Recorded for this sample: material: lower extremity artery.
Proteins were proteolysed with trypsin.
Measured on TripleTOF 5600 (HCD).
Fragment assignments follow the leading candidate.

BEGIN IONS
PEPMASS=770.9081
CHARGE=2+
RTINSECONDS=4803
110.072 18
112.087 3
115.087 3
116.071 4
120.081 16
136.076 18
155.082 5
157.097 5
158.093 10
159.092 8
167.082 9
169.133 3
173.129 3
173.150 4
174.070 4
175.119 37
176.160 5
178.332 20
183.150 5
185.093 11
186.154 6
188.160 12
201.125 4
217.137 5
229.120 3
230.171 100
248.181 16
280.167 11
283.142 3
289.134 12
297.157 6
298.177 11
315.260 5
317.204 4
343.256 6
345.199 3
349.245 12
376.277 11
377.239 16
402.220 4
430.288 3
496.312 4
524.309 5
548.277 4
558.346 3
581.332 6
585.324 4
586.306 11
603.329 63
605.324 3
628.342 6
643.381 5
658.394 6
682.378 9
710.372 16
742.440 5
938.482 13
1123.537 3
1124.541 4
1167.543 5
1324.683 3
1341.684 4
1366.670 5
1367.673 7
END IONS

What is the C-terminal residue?
Arginine (R).

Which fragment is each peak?
* 175.12 = y1
* 603.33 = y5
* 377.24 = b1
* 524.31 = b2
* 581.33 = b3
* 710.37 = b4
* 938.48 = b6
* 158.09 = y1-17
* 289.13 = y2-17
* 402.22 = y3-17
* 585.32 = y5-18
* 586.31 = y5-17
* 349.25 = a1
* 496.31 = a2
* 682.38 = a4
* 280.17 = internal PSL-18
* 298.18 = internal PSL
* 112.09 = immonium R-17
* 120.08 = immonium F
* 230.17 = cleaved tag

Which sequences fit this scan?
[TMT6plex]-FFGEIDPSLMR
How sure: 0.99

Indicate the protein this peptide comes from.
Voltage-dependent calcium channel subunit alpha-2/delta-1 (CACNA2D1, P54289), residues 874 to 884.